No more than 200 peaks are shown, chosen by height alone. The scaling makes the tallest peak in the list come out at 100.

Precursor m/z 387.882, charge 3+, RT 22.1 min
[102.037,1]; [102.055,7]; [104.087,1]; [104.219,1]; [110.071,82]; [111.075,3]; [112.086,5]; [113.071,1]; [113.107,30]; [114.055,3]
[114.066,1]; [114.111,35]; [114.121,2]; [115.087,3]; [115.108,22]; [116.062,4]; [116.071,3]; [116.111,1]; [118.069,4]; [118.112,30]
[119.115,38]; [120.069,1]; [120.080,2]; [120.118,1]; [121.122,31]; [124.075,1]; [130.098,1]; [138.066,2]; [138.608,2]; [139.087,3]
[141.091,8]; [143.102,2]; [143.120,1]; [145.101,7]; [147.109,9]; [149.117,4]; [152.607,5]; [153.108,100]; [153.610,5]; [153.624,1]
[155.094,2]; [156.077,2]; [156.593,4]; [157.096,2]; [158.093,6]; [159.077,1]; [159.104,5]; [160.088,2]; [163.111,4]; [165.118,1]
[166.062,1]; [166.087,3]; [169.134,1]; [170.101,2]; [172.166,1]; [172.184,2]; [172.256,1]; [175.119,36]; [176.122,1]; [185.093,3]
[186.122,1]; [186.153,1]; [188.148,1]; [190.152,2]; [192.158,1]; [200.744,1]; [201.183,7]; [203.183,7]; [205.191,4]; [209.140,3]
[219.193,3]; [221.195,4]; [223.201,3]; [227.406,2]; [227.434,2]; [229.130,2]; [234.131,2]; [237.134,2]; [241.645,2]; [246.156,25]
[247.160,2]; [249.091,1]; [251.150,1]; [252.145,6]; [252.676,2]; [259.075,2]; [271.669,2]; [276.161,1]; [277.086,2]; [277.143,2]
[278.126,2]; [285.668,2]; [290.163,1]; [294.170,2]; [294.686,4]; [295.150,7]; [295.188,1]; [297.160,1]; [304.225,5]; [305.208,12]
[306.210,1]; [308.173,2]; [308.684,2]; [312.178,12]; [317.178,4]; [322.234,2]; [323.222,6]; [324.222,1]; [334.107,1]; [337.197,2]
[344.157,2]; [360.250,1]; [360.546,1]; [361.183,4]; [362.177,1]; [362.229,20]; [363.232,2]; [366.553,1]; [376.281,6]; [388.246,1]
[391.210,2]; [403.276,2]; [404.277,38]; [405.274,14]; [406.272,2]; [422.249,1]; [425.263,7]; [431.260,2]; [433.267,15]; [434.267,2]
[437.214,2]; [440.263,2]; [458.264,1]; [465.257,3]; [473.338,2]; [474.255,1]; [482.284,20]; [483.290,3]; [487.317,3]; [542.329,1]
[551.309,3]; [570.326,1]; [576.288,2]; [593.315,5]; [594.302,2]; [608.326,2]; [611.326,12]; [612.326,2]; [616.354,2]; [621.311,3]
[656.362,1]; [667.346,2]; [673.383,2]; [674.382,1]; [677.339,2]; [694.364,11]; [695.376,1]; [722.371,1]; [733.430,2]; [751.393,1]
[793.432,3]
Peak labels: 175.119 [y1+] | 312.178 [y2+] | 156.593 [y2++] | 425.263 [y3+] | 482.284 [y4+] | 241.645 [y4++] | 611.326 [y5+] | 404.277 [b1+] | 551.309 [b2+] | 158.093 [y1-NH3+] | 295.150 [y2-NH3+] | 465.257 [y4-NH3+] | 593.315 [y5-H2O+] | 594.302 [y5-NH3+] | 297.160 [y5-H2O++] | 694.364 [y6-CH4SO+] | 487.317 [b2-CH4SO+] | 673.383 [b4-CH4SO+] | 376.281 [a1+] | 366.553 [precursor-CH4SO+++] | 308.173 [int GLH] | 334.107 [int M(+15.99)EG] | 437.214 [int EGLH] | 102.055 [E immonium] | 110.071 [H immonium] | 112.086 [R-NH3 immonium] | 113.107 [reporter] | 114.111 [reporter] | 114.121 [reporter] | 115.108 [reporter] | 116.111 [reporter] | 118.112 [reporter] | 119.115 [reporter] | 120.118 [reporter] | 121.122 [reporter] | 111.075 [H immonium iso1] | 157.096 [y2++ iso1] | 176.122 [y1+ iso1] | 483.290 [y4+ iso1] | 612.326 [y5+ iso1] | 674.382 [b4-CH4SO+ iso1]
Shortlist:
  (+304.21)-VM(+15.99)EGLHR [99%]
Modifications: an iTRAQ 8-plex tag on the N-terminus and oxidation on M2
Formula: C42[13C]7H84N15[15N]O14S
Calculated mass: 1160.6279 Da
Intensity explained: 51%
Backbone bonds with an ion: 6 of 6
Residues whose order the peaks leave open: none

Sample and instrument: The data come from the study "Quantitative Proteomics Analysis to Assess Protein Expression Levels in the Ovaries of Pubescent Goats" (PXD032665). The sample was sourced from Capra hircus. Recorded for this sample: strain: Anhui white goat; material: ovary; itraq mix: prepubertal and pubertal ovaries. Protease used: trypsin. These spectra were measured on Q Exactive HF.